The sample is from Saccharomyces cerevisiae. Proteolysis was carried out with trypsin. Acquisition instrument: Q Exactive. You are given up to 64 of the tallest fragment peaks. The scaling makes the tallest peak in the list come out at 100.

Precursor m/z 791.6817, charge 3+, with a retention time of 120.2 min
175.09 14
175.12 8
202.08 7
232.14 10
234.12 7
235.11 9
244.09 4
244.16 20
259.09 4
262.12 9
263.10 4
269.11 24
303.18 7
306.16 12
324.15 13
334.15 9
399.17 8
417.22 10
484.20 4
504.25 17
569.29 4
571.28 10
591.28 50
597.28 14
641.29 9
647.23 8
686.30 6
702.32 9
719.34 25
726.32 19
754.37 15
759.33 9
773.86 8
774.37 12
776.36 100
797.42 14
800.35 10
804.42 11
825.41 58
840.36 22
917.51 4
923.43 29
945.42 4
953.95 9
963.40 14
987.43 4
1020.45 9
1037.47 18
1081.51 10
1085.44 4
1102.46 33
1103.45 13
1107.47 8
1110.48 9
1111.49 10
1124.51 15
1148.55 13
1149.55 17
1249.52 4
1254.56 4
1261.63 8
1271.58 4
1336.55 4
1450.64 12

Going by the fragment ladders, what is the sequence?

In neutral form, the 3+ precursor at m/z 791.6817 has a mass of 2372.023 Da.

y-ion series, C-terminus onward, starting at 19.018 (water plus a proton):
y1 175.12: +156.10 = R
y2 232.14: +57.02 = G
y3 303.18: +71.04 = A
y4 417.22: +114.04 = N
y5 504.25: +87.03 = S
y6 591.28: +87.03 = S
y7 719.34: +128.06 = Q
y8 776.36: +57.02 = G
y9 923.43: +147.07 = F
y10 1037.47: +114.04 = N
y11 1124.51: +87.04 = S
y12 1271.58: +147.07 = F
Spacing between the final y ion and MH+: 1101.45 = a gap that this step does not resolve

b series, N-terminal end first, starting from the mass of a proton (1.007):
b2 269.11: +268.10 = maybe H + M; order not shown
b4 484.20: +215.09 = maybe N + T, or Q + S; order not shown
b5 597.28: +113.08 = L/I
b6 726.32: +129.04 = E
b7 840.36: +114.04 = N
b8 987.43: +147.07 = F
b9 1102.46: +115.03 = D
b10 1249.52: +147.06 = F
b11 1336.55: +87.03 = S

Partial sequence: (268.10 Da)(215.09 Da)LENFDFSNFGQSSNAGR. I and L are not distinguished.

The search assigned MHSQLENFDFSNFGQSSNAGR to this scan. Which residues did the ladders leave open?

The gap of 268.10 is MH, calculated 268.099.
The gap of 215.09 is SQ, calculated 215.091.
Peptide mass: 2372.024 Da (calculated).

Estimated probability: 99%
Fragment annotation: 175.12 -> y1; 202.08 -> int SN; 232.14 -> y2; 234.12 -> int NF-28; 235.11 -> int FS; 244.09 -> int EN; 262.12 -> int NF; 263.10 -> int FD; 269.11 -> b2; 303.18 -> y3; 417.22 -> y4; 484.20 -> b4; 504.25 -> y5; 569.29 -> a5; 591.28 -> y6; 597.28 -> b5; 702.32 -> y7-17; 719.34 -> y7; 726.32 -> b6; 759.33 -> y8-17; 776.36 -> y8; 840.36 -> b7; 923.43 -> y9; 945.42 -> y17(2+); 987.43 -> b8; 1020.45 -> y10-17; 1037.47 -> y10; 1085.44 -> b9-17; 1102.46 -> b9; 1107.47 -> y11-17; 1124.51 -> y11; 1249.52 -> b10; 1254.56 -> y12-17; 1271.58 -> y12; 1336.55 -> b11